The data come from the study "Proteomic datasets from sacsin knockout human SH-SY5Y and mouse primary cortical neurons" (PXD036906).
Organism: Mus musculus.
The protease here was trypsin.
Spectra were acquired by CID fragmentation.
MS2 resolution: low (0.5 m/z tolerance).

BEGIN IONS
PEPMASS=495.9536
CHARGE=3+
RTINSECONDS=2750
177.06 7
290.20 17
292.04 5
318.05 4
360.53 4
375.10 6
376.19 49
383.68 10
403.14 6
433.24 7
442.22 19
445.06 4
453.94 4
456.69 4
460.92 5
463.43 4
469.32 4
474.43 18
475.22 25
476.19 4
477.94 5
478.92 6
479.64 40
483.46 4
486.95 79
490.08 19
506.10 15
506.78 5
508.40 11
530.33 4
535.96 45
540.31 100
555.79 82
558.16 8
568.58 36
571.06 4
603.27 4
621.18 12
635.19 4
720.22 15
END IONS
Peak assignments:
376.19 y1
475.22 y2
603.27 y3
383.68 y4 2+
483.46 y6 2+
720.22 b5
442.22 b6 2+
506.10 b7 2+
555.79 b8 2+
490.08 p-H2O 3+
476.19 y2 M+1
Interpretation: [+229.1629]-GFSAQYQVK[+229.1629] [0.99]
Modifications: a TMT 6/10/11-plex tag on the N-terminus and a TMT 6/10/11-plex tag on K9 | Formula: C63[13C]8H110N14[15N]2O18 | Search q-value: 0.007 | Taxon: Mus musculus | Observed mass: 1484.839 Da | Residues the ladder does not order: G1-S3, A4-Q5